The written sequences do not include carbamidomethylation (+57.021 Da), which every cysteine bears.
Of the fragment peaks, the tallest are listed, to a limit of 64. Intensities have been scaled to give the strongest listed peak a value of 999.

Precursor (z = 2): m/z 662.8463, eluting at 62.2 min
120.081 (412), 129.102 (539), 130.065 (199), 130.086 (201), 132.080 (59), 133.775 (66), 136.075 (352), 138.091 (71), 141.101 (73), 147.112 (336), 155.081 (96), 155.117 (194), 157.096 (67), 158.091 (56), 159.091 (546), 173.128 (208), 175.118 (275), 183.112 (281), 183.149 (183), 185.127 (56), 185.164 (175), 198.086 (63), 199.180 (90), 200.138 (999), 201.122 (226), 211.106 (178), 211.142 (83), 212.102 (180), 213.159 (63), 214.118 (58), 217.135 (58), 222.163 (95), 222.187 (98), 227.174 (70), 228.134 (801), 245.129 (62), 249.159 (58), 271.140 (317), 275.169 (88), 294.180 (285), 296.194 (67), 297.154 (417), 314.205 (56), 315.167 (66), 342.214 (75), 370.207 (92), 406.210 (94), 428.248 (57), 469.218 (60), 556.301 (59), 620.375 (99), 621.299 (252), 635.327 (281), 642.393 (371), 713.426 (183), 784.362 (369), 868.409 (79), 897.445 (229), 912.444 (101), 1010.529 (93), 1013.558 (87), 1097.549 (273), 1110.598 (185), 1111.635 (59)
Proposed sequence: NLSLLYSQMQK, 99%
PTMs: none
Monoisotopic mass: 1323.6857 Da
Error: -5.8 ppm
Matched intensity: 43%
Cleavages seen: 8 of 10
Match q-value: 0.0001
Neutral mass: 1323.678 Da
Assignments: 147.112 y1, 275.169 y2, 406.210 y3, 621.299 y5, 784.362 y6, 897.445 y7, 1010.529 y8, 228.134 b2, 315.167 b3, 428.248 b4, 129.102 y1-H2O, 130.086 y1-NH3, 211.106 b2-NH3, 297.154 b3-H2O, 200.138 a2, 296.194 internal LSL-H2O, 314.205 internal LSL, 136.075 immonium Y

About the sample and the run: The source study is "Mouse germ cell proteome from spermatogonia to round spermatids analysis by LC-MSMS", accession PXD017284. The sample originates from Mus musculus. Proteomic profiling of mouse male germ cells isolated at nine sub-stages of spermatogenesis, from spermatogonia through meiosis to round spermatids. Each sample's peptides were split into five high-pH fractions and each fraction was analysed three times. Conditions of this sample: material: male germ cells; fraction: fraction 5. The peptides result from digestion with trypsin. Peptides were fragmented with HCD and the spectra were recorded on Q Exactive HF.